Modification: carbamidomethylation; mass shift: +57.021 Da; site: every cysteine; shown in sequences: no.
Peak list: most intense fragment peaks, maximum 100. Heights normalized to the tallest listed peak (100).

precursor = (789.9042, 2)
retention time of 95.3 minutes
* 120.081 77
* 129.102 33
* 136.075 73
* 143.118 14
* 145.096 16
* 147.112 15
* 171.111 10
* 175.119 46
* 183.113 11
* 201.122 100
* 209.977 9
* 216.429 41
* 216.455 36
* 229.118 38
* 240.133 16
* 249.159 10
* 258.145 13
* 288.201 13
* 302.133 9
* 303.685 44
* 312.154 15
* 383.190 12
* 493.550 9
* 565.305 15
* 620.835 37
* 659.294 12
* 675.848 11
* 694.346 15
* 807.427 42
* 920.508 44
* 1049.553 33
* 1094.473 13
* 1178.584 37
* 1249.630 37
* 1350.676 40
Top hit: DITAEELLEKFDR, confident
Modified residues: none
Elemental formula: C69H111N17O25
Calculated monoisotopic mass: 1577.7937 Da
Mass error: +0.1 ppm
Share of listed intensity explained: 61%
Bonds covered: 9 of 12
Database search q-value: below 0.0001
Protein's organism: Streptococcus mutans
Peak annotations:
imm F 120.081
y1+ 175.119
a2+ 201.122
b2+ 229.118
internal EK-H2O 240.133
internal EK 258.145
internal TAE 302.133
b3-H2O+ 312.154
b4-H2O+ 383.190
y4+ 565.305
b6+ 659.294
y11++ 675.848
y5+ 694.346
y6+ 807.427
y7+ 920.508
y8+ 1049.553
y9+ 1178.584
y10+ 1249.630
y11+ 1350.676

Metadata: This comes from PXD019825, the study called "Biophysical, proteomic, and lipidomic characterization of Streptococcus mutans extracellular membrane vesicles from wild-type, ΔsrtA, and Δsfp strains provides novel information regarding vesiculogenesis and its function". The sample under study is from Streptococcus mutans serotype C. Conditions of this sample: material: cytoplasmic membrane; medium: Terleckyj defined medium; genotype: wild type. Peptides were produced with trypsin as the protease. What were the spectra measured on? Q Exactive HF.